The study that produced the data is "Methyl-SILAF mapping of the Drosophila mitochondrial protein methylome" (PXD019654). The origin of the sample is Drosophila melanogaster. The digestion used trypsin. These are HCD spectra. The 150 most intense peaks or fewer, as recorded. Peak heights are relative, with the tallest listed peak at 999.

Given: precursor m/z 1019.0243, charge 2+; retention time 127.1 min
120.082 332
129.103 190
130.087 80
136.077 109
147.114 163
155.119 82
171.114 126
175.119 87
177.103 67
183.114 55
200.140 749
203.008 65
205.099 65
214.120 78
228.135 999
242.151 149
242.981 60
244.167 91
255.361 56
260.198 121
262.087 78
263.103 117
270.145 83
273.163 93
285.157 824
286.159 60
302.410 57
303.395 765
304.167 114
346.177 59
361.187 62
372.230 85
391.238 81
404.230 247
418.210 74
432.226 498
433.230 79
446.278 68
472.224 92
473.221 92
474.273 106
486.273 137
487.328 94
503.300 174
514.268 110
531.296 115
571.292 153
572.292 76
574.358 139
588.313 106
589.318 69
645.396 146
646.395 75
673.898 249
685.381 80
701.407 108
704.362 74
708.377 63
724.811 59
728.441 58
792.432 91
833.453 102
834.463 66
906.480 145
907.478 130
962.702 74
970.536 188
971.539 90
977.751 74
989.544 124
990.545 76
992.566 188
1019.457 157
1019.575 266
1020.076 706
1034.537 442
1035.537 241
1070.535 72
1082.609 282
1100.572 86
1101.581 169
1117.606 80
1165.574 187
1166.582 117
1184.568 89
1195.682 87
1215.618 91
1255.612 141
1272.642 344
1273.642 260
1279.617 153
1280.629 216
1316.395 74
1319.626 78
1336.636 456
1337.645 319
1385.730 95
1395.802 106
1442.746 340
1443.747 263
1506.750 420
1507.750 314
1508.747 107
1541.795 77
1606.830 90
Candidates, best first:
1. NIGFVGLGNMGANM[Oxidation]ASNLIK: 99%
Modified residues: oxidation on M14
Elemental formula: C87H145N25O27S2
Calculated mass: 2036.0183 Da
Precursor mass error: +7.7 ppm
Explained intensity: 64%
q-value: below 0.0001
Order not shown by the fragments: N1-I2, G11-A12, N17-L18
Identified fragments: F immonium at 120.082, y1-H2O at 129.103, y1-NH3 at 130.087, y1 at 147.114, IG internal at 171.114, GF-CO internal at 177.103, a2 at 200.140, GF internal at 205.099, b2 at 228.135, y2 at 260.198, NM[Oxidation] internal at 262.087, b3 at 285.157, b3 M+1 at 286.159, GFV internal at 304.167, GFVG internal at 361.187, a4 at 404.230, b4 at 432.226, b4 M+1 at 433.230, y4 at 487.328, a5 at 503.300, b5-NH3 at 514.268, b5 at 531.296, b6-NH3 at 571.292, b6-NH3 M+1 at 572.292, y5 at 574.358, b6 at 588.313, b6 M+1 at 589.318, y6 at 645.396, y6 M+1 at 646.395, b7 at 701.407, y7 at 792.432, y8 at 906.480, y8 M+1 at 907.478, y10-CH4SO at 970.536, y10-CH4SO M+1 at 971.539, y10 at 1034.537, y10 M+1 at 1035.537, y11-CH4SO at 1101.581, y11 at 1165.574, y11 M+1 at 1166.582, y12-CH4SO at 1215.618, y13-CH4SO at 1272.642, y13-CH4SO M+1 at 1273.642, y12 at 1279.617, y12 M+1 at 1280.629, y13-NH3 at 1319.626, y13 at 1336.636, y13 M+1 at 1337.645, y14-CH4SO at 1385.730, y15-CH4SO at 1442.746, y15-CH4SO M+1 at 1443.747, y15 at 1506.750, y15 M+1 at 1507.750, y15 M+2 at 1508.747